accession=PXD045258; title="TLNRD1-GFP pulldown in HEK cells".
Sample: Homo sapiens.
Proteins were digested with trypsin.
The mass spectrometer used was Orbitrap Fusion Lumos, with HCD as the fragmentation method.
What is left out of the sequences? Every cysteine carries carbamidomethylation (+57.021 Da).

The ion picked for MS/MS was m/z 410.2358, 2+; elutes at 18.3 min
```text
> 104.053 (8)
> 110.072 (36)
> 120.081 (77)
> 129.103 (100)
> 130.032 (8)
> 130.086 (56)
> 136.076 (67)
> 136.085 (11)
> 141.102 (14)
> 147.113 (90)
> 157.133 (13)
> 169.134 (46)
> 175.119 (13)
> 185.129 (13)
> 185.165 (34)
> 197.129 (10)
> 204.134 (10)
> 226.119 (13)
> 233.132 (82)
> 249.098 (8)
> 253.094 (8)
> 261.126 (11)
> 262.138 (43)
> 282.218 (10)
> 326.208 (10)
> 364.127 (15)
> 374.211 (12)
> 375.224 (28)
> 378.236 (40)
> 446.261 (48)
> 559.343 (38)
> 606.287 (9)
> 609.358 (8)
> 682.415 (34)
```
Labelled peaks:
ion	m/z
Imm-M	104.053
y1-H2O	129.103
y1-NH3	130.086
y1	147.113
internal IA-CO	157.133
internal IA	185.129
b2-CH4SO	197.129
a2	233.132
b2	261.126
y2	262.138
b3	374.211
y3	375.224
precursor-CH4SO²⁺	378.236
y4	446.261
y5	559.343
b6-CH4SO	609.358
ID: M[+15.9949]LIALDK
Confidence: high
Theoretical neutral mass: 818.4572 Da; Precursor mass error: -0.2 ppm; Intensity explained: 59%; Bond coverage: 5 of 6; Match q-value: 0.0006; Protein: Krev interaction trapped protein 1 (KRIT1, O00522); Position in protein: 156-162